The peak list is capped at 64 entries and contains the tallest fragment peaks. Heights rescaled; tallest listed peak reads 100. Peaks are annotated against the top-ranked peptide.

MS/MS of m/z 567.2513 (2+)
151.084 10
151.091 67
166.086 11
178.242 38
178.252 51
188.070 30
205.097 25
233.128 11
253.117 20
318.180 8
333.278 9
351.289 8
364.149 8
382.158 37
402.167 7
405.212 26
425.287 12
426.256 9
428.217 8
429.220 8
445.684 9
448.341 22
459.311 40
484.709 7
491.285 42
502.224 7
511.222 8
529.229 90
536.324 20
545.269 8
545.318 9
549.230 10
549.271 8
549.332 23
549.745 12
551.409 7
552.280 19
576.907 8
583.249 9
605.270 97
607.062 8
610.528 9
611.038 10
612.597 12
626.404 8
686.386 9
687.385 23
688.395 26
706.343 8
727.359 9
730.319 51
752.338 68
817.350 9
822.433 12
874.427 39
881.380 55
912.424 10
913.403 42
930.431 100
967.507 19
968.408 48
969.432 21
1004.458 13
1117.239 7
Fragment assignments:
166.086  y1
233.128  a2
253.117  y2
364.149  y3-H2O
382.158  y3
511.222  y4-H2O
529.229  y4
605.270  b5
752.338  b6
881.380  b7
968.408  b8
Best hit: PYASWFESF (99%)
Mods: none
Formula: C57H68N10O15
Precursor mass error: +1.3 ppm
Cleavages seen: 4 of 8
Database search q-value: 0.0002
Measured neutral mass: 1132.488 Da
Order not shown by the fragments: P1-W5

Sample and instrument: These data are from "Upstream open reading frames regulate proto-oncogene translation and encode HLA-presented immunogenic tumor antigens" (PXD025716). Sample source (organism): Homo sapiens. Immunopeptidome study searching for HLA class I ligands derived from upstream open reading frames (uORFs) in malignant and benign tissues to find tumor-associated antigens. This deposit holds only benign CD34-enriched hematopoietic progenitor cells from five donors, each measured in 3 to 5 technical replicate injections. These peptides were analyzed without prior protease digestion. How were the ions fragmented? By CID.